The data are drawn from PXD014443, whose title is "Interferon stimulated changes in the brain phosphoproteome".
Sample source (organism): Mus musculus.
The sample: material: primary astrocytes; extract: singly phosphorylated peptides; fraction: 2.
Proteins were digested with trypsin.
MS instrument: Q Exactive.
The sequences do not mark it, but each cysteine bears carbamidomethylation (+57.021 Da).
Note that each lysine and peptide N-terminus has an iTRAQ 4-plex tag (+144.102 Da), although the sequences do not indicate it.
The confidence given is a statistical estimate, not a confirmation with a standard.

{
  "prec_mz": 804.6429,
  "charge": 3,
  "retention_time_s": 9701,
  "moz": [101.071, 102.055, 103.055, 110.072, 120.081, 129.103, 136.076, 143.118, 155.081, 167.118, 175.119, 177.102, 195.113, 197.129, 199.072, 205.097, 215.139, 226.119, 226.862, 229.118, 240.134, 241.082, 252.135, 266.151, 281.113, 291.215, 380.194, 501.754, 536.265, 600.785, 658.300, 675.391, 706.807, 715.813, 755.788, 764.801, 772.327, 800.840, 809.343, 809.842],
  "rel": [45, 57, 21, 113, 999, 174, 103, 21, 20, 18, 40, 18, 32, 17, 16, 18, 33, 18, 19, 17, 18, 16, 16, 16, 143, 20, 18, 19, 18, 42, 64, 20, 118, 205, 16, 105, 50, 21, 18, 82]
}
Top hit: KEES(+79.97)EES(+79.97)EDDMGFGLFD (prob. 0.90)
Modified residues: phosphorylation on S4 and phosphorylation on S7 | Formula: C90[13C]6H144N20[15N]2O44P2S | Calculated mass: 2410.9045 Da | Precursor error: +1.0 ppm | Explained intensity: 49% | Bond coverage: 2 of 16 | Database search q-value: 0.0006 | Source protein: Large ribosomal subunit protein P1 (Rplp1, P47955) | Protein positions: 98-114 | Observed mass: 2410.907 Da
Fragment assignments: 120.08 -> F immonium, 281.11 -> y2, 764.80 -> b10-H3PO4²⁺, 102.06 -> E immonium, 675.39 -> b3, 501.75 -> b6-H3PO4²⁺, 205.10 -> GF internal, 177.10 -> GF-CO internal